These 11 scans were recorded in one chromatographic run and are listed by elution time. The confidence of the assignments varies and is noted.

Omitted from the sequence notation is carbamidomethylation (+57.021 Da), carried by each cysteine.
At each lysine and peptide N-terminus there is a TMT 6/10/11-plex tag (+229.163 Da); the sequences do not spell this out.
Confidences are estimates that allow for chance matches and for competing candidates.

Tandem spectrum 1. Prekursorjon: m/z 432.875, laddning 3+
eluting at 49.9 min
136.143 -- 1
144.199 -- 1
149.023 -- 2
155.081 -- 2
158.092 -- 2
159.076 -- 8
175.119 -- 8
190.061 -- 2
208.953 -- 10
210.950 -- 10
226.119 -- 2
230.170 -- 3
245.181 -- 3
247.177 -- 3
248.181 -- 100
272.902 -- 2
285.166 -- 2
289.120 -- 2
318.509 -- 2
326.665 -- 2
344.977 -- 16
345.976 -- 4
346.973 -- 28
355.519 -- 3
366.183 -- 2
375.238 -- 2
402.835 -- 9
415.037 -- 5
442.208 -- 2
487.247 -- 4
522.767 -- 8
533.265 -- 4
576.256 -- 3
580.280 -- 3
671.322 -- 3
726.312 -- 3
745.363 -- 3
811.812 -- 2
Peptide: unidentified

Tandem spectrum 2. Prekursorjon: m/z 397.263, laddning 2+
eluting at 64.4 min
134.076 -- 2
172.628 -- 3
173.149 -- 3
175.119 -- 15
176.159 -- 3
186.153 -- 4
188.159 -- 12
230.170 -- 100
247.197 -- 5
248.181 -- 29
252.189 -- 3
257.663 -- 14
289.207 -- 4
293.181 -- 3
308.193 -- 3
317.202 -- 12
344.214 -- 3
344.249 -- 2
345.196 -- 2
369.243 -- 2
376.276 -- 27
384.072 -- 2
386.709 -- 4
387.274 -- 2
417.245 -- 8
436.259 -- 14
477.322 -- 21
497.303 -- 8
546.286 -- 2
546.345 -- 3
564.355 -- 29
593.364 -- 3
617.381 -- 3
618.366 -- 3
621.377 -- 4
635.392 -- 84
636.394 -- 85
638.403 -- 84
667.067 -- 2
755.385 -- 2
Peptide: unidentified

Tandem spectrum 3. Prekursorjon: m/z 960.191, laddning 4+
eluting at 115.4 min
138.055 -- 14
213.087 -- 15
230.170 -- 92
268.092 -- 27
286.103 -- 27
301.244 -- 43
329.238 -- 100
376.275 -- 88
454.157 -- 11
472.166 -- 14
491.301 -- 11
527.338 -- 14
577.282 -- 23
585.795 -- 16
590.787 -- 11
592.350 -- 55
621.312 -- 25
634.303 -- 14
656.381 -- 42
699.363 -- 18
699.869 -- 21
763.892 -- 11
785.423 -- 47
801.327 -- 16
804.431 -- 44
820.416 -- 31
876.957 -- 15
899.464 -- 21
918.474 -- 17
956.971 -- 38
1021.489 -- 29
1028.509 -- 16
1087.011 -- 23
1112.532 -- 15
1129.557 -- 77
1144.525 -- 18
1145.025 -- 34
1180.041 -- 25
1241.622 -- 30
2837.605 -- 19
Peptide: unknown

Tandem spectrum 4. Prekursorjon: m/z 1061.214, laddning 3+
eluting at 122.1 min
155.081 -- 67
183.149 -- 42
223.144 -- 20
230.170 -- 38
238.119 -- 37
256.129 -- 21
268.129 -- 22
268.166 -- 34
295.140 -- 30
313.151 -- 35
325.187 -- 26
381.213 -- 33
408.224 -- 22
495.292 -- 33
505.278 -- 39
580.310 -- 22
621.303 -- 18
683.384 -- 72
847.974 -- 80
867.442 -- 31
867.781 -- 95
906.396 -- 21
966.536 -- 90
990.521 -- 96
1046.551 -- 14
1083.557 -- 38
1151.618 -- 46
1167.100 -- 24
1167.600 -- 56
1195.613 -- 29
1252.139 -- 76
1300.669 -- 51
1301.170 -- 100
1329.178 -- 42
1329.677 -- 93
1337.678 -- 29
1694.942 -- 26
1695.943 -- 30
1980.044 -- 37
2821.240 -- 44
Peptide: not identified

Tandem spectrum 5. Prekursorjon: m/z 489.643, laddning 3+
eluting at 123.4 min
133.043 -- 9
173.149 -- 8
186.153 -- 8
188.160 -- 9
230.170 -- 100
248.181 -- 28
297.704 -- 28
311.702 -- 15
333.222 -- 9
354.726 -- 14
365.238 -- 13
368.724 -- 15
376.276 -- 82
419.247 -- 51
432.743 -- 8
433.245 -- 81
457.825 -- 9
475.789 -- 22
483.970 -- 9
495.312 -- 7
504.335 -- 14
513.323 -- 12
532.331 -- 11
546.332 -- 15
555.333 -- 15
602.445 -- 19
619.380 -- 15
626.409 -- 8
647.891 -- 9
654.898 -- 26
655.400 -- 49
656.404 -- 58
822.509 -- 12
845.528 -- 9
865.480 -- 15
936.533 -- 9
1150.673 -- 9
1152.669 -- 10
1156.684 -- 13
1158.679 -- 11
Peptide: none found

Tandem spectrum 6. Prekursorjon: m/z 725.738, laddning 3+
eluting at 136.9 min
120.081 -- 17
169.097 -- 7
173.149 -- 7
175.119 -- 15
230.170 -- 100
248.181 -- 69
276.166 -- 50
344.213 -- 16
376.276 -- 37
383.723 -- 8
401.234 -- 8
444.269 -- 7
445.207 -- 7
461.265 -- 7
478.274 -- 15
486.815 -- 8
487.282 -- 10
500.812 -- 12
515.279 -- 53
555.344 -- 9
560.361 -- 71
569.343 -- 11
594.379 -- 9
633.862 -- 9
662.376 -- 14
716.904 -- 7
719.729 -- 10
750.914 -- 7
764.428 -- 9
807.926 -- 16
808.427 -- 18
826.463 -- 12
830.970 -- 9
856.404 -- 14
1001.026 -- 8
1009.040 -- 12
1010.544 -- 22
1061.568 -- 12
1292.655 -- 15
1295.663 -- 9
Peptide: no peptide assigned

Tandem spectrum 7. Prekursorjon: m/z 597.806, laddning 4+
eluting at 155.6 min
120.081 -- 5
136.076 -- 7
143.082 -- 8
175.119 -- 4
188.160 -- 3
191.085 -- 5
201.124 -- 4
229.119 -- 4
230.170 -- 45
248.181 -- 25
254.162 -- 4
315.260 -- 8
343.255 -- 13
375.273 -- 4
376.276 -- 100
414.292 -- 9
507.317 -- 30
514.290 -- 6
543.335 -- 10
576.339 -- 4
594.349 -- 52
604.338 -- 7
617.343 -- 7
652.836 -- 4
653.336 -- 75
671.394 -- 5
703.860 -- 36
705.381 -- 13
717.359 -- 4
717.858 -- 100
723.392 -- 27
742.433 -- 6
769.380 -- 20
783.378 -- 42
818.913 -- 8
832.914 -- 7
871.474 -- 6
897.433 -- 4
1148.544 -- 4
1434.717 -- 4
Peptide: none found

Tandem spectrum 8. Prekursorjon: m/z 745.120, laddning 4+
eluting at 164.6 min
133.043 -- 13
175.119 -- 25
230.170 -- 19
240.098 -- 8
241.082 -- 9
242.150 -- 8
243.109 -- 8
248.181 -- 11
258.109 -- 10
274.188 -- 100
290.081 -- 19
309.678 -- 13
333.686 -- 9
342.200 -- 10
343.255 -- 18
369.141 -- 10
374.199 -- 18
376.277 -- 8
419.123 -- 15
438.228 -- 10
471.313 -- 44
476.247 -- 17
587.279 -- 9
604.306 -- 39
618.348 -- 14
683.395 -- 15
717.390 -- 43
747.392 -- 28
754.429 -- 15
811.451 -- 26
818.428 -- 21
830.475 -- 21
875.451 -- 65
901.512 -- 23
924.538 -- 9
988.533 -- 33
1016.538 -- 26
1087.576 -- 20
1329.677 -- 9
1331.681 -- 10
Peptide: unknown

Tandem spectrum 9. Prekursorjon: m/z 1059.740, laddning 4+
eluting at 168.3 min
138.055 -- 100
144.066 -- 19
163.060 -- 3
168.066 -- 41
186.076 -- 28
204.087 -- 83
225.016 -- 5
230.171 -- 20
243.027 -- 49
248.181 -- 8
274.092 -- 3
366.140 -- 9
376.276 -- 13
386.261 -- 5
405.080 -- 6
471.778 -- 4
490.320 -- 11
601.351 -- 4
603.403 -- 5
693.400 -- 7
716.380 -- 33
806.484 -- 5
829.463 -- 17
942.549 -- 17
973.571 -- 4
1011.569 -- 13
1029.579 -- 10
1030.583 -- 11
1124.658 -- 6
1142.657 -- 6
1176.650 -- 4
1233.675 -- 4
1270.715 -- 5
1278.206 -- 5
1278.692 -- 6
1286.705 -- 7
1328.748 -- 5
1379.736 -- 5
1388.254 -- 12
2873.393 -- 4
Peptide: no peptide assigned

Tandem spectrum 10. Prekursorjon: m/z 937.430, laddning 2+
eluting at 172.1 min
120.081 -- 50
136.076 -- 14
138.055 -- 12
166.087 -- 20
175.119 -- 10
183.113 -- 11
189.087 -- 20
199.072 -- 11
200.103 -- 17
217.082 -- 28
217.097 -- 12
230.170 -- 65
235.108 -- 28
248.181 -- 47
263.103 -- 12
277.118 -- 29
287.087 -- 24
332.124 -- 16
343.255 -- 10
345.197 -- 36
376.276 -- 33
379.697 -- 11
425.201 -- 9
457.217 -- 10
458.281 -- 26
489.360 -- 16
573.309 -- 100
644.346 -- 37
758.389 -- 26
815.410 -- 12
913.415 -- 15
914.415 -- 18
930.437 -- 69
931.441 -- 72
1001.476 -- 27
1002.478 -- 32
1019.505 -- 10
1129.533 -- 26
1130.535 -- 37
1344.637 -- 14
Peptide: no reliable match

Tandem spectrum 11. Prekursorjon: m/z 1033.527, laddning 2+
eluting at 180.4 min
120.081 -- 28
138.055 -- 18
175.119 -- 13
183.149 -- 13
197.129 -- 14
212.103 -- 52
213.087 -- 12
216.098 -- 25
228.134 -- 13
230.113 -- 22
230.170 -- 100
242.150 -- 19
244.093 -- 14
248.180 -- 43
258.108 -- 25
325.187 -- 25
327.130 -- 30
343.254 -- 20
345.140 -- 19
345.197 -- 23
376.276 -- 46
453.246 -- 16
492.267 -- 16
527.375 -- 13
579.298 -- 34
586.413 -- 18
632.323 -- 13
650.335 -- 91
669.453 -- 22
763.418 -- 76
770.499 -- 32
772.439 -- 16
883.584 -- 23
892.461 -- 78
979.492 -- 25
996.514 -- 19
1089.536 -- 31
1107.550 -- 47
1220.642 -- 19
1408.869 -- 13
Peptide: none found

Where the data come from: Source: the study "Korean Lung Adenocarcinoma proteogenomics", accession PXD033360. organism=Homo sapiens. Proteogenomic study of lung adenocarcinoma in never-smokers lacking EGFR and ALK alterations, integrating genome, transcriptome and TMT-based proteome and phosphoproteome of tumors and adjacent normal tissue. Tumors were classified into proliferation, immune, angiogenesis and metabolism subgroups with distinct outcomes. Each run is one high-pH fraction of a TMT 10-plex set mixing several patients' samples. Digested with trypsin. For these measurements the instrument was Q Exactive and fragmentation was done by HCD.